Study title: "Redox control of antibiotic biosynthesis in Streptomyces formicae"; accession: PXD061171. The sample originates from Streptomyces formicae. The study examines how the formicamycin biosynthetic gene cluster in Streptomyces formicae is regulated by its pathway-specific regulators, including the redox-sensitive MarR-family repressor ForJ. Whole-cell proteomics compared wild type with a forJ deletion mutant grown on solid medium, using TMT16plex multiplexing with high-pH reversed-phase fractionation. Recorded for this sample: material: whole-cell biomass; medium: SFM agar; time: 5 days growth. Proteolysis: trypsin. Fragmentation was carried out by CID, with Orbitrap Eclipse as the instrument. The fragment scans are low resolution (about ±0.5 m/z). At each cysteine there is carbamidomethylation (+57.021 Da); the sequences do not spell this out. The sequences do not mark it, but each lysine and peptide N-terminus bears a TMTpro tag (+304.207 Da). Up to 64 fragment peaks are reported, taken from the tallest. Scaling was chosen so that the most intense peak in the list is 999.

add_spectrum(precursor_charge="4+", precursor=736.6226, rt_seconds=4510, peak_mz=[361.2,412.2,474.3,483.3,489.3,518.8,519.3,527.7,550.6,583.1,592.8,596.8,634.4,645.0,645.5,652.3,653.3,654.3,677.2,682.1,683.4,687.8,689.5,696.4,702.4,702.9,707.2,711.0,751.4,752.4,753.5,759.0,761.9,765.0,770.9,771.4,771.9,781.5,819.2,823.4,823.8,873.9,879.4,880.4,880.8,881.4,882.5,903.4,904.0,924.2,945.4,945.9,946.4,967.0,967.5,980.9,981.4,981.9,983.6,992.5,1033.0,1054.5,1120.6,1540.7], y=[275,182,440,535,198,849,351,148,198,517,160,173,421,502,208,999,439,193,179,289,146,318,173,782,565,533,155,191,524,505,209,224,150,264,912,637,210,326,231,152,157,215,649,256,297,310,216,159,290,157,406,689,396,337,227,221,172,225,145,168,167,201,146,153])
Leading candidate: SEIFTTAEDNQPSVQIQVYQGER (high)
Theoretical neutral mass: 2942.4582 Da
Mass error: +1.0 ppm
Bond coverage: 14 of 22
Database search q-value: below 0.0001
Species: Streptomyces formicae
Order not fixed by the main ion series: S1-I3, N10-Q11, P12-V14, G21-R23
Peaks accounted for:
* 652.3 = y(5)
* 770.9 = b(11)++
* 945.9 = y(16)++
* 879.4 = y(7)
* 702.4 = y(12)++
* 751.4 = y(6)
* 653.3 = y(5) iso1
* 634.4 = b(3)
* 781.5 = b(4)
* 881.4 = y(15)++
* 361.2 = y(3)
* 880.4 = y(7) iso1
* 967.5 = b(15)-H2O++
* 980.9 = y(17)++
* 1054.5 = b(7)
* 489.3 = y(4)
* 992.5 = y(8)
* 1033.0 = b(16)++
* 823.8 = y(14)++
* 1540.7 = b(11)
* 761.9 = b(11)-H2O++
* 1120.6 = y(9)
* 983.6 = b(6)